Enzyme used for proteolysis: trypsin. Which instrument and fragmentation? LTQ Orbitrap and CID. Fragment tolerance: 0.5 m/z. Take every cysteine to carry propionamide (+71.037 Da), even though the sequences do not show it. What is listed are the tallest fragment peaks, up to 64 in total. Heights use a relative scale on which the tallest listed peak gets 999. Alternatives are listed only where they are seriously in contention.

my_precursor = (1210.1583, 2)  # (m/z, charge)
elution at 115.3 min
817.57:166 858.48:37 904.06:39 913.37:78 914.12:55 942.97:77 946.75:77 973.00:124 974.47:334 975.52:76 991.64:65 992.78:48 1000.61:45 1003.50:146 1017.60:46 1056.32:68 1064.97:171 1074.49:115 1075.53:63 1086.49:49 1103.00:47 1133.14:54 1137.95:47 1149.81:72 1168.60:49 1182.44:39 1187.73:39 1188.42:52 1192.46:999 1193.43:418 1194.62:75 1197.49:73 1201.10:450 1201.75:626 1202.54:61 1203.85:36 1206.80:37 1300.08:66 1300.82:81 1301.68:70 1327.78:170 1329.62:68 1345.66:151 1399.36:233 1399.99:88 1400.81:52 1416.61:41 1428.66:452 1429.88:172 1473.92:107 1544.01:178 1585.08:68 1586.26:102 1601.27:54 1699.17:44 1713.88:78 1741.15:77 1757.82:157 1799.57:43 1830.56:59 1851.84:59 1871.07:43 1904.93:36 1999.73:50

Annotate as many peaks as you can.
[(817.57, "y_7"), (1003.50, "y_9 +GE"), (1074.49, "y_10 +A"), (1187.73, "y_11 +L"), (1300.82, "y_12 +L"), (1428.66, "y_13 +K"), (1544.01, "y_14 +D"), (1757.82, "y_16 +TL"), (1064.97, "y_19++ +KEL"), (991.64, "b_8"), (1345.66, "b_11 +KLL"), (1473.92, "b_13 +AG"), (858.48, "b_7-H2O"), (974.47, "b_8-NH3"), (1327.78, "b_11-H2O"), (1399.99, "b_12-NH3"), (1201.10, "prec-H2O++"), (975.52, "b_8-NH3 isotope"), (992.78, "b_8 isotope"), (1075.53, "y_10 isotope"), (1301.68, "y_12 isotope"), (1400.81, "b_12-NH3 isotope")]

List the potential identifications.
QYKELTLDKLLAGELTAEDLR, near certain

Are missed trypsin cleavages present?
Total missed: 2 (after K3 and K9).